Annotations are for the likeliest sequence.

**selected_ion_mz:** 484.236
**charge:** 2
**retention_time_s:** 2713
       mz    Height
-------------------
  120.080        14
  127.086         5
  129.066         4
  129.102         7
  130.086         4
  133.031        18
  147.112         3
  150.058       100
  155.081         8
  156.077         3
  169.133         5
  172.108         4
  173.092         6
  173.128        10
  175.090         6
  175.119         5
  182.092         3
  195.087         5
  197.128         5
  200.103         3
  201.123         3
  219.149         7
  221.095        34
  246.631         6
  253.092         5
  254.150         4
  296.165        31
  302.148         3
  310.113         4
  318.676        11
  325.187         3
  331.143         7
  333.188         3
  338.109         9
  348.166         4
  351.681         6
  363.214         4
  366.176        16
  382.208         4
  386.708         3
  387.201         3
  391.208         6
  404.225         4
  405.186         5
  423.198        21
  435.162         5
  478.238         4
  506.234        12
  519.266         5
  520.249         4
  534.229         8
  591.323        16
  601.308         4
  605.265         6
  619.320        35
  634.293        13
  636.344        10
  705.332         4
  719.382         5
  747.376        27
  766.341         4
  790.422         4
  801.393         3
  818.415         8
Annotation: 150.058 is y1; 221.095 is y2; 366.176 is b3; 423.198 is b4; 520.249 is b5; 619.320 is b6; 747.376 is b7; 818.415 is b8; 331.143 is y3-18; 348.166 is b3-18; 405.186 is b4-18; 601.308 is b6-18; 801.393 is b8-17; 201.123 is a2; 591.323 is a6; 719.382 is a7; 790.422 is a8; 127.086 is internal-GP-28; 155.081 is internal-GP; 169.133 is internal-PV-28; 172.108 is internal-QA-28; 195.087 is internal-HG; 197.128 is internal-PV; 200.103 is internal-QA; 253.092 is internal-DH; 254.150 is internal-GPV; 310.113 is internal-DHG; 325.187 is internal-PVQ; 382.208 is internal-GPVQ; 391.208 is internal-HGPV
Rank 1: IDHGPVQAM (99%)
Mods: none
Chemical formula: C41H66N12O13S
Theoretical neutral mass: 966.4593 Da
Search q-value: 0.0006
Precursor neutral mass: 966.457 Da
Peptide ends: one end was not made by the enzyme
Order not fixed by the main ion series: I1-H3

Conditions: Species of origin: Marchantia polymorpha. Protease for the digest: trypsin. Instrument: Orbitrap Exploris 480; fragmentation: HCD.